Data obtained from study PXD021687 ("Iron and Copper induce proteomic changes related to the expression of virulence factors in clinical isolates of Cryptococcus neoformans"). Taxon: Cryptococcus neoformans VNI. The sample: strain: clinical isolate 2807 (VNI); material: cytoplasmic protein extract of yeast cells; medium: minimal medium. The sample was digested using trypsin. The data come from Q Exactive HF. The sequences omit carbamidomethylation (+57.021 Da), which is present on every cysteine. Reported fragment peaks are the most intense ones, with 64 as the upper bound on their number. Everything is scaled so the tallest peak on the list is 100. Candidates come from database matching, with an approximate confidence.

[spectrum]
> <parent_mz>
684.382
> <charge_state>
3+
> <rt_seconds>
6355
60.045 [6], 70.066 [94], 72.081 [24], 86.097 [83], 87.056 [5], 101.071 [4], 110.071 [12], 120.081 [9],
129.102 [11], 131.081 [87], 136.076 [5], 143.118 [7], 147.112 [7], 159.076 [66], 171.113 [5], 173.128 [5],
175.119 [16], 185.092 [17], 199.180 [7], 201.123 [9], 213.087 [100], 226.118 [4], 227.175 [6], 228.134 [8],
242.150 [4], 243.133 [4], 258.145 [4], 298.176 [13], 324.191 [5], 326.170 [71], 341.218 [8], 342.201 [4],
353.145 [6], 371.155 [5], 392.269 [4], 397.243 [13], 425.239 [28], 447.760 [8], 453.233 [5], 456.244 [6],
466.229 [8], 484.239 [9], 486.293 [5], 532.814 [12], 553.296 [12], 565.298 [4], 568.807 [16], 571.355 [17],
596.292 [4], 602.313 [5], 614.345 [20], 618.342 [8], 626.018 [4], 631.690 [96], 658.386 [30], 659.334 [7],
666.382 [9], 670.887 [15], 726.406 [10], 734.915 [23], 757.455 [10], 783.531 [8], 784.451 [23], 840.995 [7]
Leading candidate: SAPDIVQLYGLHVSPSLVR
Match probability: 99%
Alternatives: none close
Modified residues: none
Monoisotopic mass: 2050.1211 Da
Matched intensity: 88%
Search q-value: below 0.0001
Species: Cryptococcus neoformans
Precursor neutral mass: 2050.124 Da
Order not shown by the fragments: S1-A2, P3-D4, G10-L11, P15-V18
What each peak is: 213.09 int(PD), 631.69 y17+++, 70.07 imm(P), 131.08 a2, 86.10 imm(L/I), 326.17 int(PDI), 159.08 b2, 658.39 y6, 425.24 int(PDIV), 72.08 imm(V), 734.92 y13++, 784.45 y14++, 614.35 y11++, 185.09 int(SP), 571.36 y5, 175.12 y1, 670.89 y12++, 298.18 int(PSL), 397.24 int(PSLV), 110.07 imm(H), 532.81 y10++, 553.30 int(PDIVQ), 726.41 y13-NH3++, 757.46 y7, 666.38 int(PDIVQL), 484.24 b5, 201.12 int(SL), 447.76 y8++, 228.13 a3, 466.23 b5-H2O, 341.22 int(IVQ), 841.00 y15++, 143.12 int(GL-CO), 456.24 a5, 353.15 b4-H2O, 60.05 a1, 371.16 b4, 173.13 int(SL-CO), 136.08 imm(Y), 171.11 int(GL), 242.15 int(QL), 101.07 imm(Q), 565.30 b6-H2O